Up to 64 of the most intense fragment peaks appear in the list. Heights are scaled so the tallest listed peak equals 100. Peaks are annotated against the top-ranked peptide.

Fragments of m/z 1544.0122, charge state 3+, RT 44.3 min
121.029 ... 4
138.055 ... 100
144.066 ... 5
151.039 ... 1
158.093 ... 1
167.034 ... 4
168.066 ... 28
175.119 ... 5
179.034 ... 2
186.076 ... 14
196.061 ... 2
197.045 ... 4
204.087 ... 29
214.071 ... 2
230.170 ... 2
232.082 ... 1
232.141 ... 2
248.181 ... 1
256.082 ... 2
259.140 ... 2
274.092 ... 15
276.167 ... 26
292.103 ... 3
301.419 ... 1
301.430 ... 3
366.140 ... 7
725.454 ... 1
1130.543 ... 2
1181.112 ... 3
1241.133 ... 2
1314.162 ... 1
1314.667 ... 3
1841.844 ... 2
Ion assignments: no ion series assigned
Shortlist: no confident match
Precursor neutral mass: 4629.015 Da

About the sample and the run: Sampled organism(s): Mus musculus. Sample details: run type: fraction series; material: hippocampus; time: 12 months of age; extract: RIPA-insoluble fraction (8 M urea, 2% SDS); tmt mix: wild type and N40K transgenic; fraction: 33. Digestion of the proteins employed trypsin. The measurements used Q Exactive HF as the mass spectrometer and HCD for fragmentation.